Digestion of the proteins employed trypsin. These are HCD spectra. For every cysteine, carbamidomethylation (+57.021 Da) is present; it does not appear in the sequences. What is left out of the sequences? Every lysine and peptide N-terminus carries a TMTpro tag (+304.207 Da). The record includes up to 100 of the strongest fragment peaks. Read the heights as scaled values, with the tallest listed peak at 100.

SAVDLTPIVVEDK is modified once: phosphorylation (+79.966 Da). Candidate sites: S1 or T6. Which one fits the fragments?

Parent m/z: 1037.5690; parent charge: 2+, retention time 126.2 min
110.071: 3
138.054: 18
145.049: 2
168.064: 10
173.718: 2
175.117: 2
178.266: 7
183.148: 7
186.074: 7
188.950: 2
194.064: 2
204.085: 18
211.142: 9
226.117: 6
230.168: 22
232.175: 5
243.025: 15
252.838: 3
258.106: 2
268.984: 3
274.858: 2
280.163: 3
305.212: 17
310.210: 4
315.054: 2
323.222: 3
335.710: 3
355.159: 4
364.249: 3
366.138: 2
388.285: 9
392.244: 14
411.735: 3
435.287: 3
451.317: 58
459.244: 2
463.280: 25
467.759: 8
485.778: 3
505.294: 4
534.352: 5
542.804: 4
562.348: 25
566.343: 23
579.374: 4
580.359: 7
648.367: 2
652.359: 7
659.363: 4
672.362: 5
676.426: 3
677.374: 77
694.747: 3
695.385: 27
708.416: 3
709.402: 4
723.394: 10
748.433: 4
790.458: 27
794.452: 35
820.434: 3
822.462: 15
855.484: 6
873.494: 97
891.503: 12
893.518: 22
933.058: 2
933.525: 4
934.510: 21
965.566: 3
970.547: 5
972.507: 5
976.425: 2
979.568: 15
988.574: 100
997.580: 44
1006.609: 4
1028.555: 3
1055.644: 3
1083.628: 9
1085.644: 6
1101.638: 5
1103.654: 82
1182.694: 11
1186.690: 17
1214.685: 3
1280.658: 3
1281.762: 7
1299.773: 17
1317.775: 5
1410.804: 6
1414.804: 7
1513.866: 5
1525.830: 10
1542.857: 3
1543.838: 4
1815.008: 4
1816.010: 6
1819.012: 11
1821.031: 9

The site that agrees with b2 at 463.280, b3 at 562.348 and b5 at 790.458 is T6 and not S1. The modification sits at T6, so the peptide is SAVDLT[+79.9663]PIVVEDK.

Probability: 99%
Identified fragments: 988.574 is p-H3PO4²⁺, 873.494 is b6-H3PO4, 1103.654 is y7, 677.374 is b4, 451.317 is y1, 794.452 is y4, 695.385 is y3, 790.458 is b5, 562.348 is b3, 463.280 is b2, 566.343 is y2, 893.518 is y5, 1186.690 is y8-H3PO4, 1299.773 is y9-H3PO4, 305.212 is whole tag, 392.244 is b1, 1182.694 is b9-H3PO4, 1525.830 is b12-H3PO4, 211.142 is internal PI, 1083.628 is b8-H3PO4, 1414.804 is y10-H3PO4, 1281.762 is b10-H3PO4, 183.148 is internal PI-CO, 1085.644 is y7-H2O, 1410.804 is b11-H3PO4, 534.352 is a3, 1513.866 is y11-H3PO4, 970.547 is b7-H3PO4, 1006.609 is y6, 310.210 is internal PIV, 659.363 is b4-H2O, 435.287 is a2, 364.249 is a1, 1028.555 is p-H2O²⁺